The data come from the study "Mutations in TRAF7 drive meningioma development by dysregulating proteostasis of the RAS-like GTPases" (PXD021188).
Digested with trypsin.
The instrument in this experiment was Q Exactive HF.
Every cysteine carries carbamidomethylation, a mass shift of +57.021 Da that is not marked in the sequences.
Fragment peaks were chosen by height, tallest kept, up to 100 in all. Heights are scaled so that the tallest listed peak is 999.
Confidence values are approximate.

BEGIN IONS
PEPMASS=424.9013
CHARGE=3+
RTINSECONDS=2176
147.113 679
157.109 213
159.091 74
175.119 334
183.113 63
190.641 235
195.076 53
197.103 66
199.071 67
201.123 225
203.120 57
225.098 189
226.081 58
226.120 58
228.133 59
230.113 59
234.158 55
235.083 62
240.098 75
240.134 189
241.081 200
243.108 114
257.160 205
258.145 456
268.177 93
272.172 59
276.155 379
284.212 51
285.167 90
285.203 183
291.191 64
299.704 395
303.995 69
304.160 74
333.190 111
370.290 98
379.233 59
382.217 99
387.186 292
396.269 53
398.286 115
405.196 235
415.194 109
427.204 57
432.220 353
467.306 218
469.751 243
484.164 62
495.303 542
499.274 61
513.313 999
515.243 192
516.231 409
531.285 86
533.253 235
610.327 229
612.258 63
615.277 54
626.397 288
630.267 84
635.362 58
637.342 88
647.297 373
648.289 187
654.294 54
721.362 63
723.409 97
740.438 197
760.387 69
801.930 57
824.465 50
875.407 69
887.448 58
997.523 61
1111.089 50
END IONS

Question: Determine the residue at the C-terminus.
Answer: K = lysine.

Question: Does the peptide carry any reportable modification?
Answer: No, there is none to report.

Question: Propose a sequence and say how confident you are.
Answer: RKLDLNQEEK - confident, 99%

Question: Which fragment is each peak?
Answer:
513.313 b4
147.113 y1
495.303 b4-H2O
258.145 y2-H2O
516.231 y4-NH3
276.155 y2
647.297 y5
387.186 y3-H2O
626.397 b5
405.196 y3
533.253 y4
190.641 b3-H2O^2
257.160 b4^2
740.438 b6
515.243 y4-H2O
285.203 b2
398.286 b3
243.108 int(NQ)
370.290 a3
723.409 b6-NH3
268.177 b2-NH3
630.267 y5-NH3
875.407 y7
760.387 y6
499.274 b8^2
228.133 int(LN)